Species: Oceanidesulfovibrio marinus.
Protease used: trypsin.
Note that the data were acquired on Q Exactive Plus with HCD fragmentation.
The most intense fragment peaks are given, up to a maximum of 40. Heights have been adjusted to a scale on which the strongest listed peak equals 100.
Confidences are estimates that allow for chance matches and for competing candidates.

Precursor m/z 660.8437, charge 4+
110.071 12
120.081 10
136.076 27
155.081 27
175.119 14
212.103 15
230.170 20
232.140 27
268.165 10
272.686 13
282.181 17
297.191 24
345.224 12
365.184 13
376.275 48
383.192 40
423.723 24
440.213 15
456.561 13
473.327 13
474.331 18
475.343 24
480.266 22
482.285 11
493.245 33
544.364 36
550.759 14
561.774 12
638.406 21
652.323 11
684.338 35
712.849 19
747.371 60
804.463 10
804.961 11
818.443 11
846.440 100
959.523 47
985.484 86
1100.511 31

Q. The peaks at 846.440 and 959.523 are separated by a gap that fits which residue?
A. The step is 113.083; leucine or isoleucine (L/I) has residue mass 113.084 and matches it.

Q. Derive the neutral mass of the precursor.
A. M = (m/z − 1.00728) × 4 = 2639.346 Da.

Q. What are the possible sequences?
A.
1. [+229.1629]-TEETGVLVSAGPGIDPENYHIGR [almost certain]

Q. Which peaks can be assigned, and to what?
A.
110.07	H immonium
136.08	Y immonium
155.08	int(GP)
175.12	y1
212.10	int(GPG)
230.17	cleaved tag
232.14	y2
268.17	int(PGI)
345.22	y3
383.19	int(PGID)
456.56	y12 3+
482.29	y4
493.25	y8 2+
550.76	y9 2+
684.34	y12 2+
712.85	y13 2+
747.37	b5
818.44	a6
846.44	b6
959.52	b7
985.48	y8
1100.51	y9

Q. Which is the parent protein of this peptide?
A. Hydantoinase/oxoprolinase family protein (DQK91_07340, A0A6P1ZMB1), residues 74 to 96.

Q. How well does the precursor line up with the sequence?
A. The calculated m/z equals 660.8421; accordingly, the error equals +2.4 ppm.

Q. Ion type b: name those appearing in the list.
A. b5, b6 and b7.

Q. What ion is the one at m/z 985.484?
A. The peak at m/z 985.484 belongs to y8, i.e. the last 8 residues (PENYHIGR), charge 1+.